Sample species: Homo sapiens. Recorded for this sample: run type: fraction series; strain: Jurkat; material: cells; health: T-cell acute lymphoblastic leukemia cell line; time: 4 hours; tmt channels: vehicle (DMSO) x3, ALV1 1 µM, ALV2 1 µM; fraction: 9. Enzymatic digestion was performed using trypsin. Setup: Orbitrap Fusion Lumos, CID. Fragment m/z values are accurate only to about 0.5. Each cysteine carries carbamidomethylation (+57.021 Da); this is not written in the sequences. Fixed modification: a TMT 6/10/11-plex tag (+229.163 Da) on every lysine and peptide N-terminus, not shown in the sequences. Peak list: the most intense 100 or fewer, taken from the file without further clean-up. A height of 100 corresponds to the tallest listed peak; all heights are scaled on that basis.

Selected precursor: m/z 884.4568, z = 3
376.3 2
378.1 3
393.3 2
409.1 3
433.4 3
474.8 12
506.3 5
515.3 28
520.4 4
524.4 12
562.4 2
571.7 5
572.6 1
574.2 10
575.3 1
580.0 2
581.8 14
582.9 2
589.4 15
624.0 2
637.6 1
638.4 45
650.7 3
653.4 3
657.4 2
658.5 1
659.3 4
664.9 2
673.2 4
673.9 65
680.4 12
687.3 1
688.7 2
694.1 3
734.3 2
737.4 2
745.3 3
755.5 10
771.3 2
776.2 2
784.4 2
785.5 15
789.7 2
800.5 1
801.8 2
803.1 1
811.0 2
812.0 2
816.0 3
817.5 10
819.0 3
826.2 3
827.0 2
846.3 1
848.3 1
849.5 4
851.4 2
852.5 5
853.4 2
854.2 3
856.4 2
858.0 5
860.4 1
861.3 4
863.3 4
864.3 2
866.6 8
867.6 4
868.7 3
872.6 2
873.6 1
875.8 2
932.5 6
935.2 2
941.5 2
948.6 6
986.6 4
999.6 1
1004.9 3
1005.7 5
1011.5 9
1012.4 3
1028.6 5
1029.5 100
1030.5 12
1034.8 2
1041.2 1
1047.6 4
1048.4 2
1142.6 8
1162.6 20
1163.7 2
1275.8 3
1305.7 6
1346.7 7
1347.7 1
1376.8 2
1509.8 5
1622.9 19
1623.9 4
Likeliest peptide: GSSGAPVYVDLAYIPN(+0.98)HCSGK
Est. probability: 99%
PTMs: deamidation on N16; Elemental formula: C112[13C]8H185N27[15N]2O36S; Calculated mass: 2650.3467 Da; Mass error: +0.7 ppm; Explained intensity: 74%; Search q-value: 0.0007; From protein: Microtubule-associated protein 1A (MAP1A, P78559); Taxon: Homo sapiens
Peak assignments:
* 520.4 = y3
* 680.4 = y4
* 817.5 = y5
* 932.5 = y6
* 1029.5 = y7
* 515.3 = y7^2
* 1142.6 = y8
* 1305.7 = y9
* 653.4 = y9^2
* 1376.8 = y10
* 745.3 = y11^2
* 852.5 = y13^2
* 589.4 = b5
* 785.5 = b7
* 948.6 = b8
* 474.8 = b8^2
* 1047.6 = b9
* 524.4 = b9^2
* 1162.6 = b10
* 581.8 = b10^2
* 1275.8 = b11
* 638.4 = b11^2
* 1346.7 = b12
* 673.9 = b12^2
* 1509.8 = b13
* 755.5 = b13^2
* 1622.9 = b14
* 812.0 = b14^2
* 986.6 = b17^2
* 1011.5 = y7-H2O
* 1012.4 = y7-H2O 13C
* 1030.5 = y7 13C
* 1048.4 = b9 13C
* 1163.7 = b10 13C
* 1347.7 = b12 13C
* 1623.9 = b14 13C